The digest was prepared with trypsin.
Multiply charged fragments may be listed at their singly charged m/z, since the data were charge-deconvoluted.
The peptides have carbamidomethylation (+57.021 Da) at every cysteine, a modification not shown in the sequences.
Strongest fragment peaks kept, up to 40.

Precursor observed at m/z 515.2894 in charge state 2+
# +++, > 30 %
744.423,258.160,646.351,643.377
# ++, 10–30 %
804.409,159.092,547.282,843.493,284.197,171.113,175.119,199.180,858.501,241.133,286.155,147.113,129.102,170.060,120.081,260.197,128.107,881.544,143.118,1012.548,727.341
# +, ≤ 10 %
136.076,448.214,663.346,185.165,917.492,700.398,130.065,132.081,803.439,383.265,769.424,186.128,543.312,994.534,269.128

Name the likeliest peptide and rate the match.
WVTPSQALK (0.99)

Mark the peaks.
744.423 is y7; 258.160 is a2; 643.377 is y6; 159.092 is W immonium; 843.493 is y8; 286.155 is b2; 147.113 is y1; 129.102 is y1-H2O; 260.197 is y2

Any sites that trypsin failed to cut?
There are none.

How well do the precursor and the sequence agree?
Calculated m/z 515.2900 implies an error of -1.2 ppm.

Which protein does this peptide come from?
Uncharacterized protein LOC104228663 (LOC104228663, A0A1U7WZ15, Nicotiana sylvestris), residues 319 to 327.